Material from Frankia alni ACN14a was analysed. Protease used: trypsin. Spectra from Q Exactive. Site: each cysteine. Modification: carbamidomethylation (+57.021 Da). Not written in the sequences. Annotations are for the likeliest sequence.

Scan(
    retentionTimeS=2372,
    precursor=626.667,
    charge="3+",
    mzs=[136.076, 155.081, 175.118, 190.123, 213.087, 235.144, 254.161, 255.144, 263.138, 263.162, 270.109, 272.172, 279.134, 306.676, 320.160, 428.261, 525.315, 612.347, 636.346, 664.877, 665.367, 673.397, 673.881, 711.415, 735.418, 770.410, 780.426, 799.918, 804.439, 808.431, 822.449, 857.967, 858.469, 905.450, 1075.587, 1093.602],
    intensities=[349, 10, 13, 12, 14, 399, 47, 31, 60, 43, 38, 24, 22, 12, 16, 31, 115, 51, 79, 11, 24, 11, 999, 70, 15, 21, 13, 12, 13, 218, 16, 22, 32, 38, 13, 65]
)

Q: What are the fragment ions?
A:
y(1) +R: 175.118
y(2) +P: 272.172
y(4) +GV: 428.261
y(5) +P: 525.315
y(5)²⁺: 263.162
y(6) +S: 612.347
y(6)²⁺: 306.676
y(7) +V: 711.415
y(11): 1093.602
y(13)²⁺ +PR: 673.881
y(16)²⁺ +GPD: 808.431
y(17)²⁺ +V: 857.967
b(2) +YV: 263.138
b(3) +G: 320.160
y(2)-H2O: 254.161
y(2)-NH3: 255.144
y(11)-H2O: 1075.587
y(13)-H2O²⁺: 664.877
y(13)-NH3²⁺: 665.367
y(16)-NH3²⁺: 799.918
a(2): 235.144
GP internal: 155.081
PD internal: 213.087
GPD internal: 270.109
PRPLGD internal: 636.346
imm. Y: 136.076
y(17)²⁺ isotope: 858.469

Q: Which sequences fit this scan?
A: YVGPDPRPLGDVSPGVPR
Probability: 0.99
Other candidates: none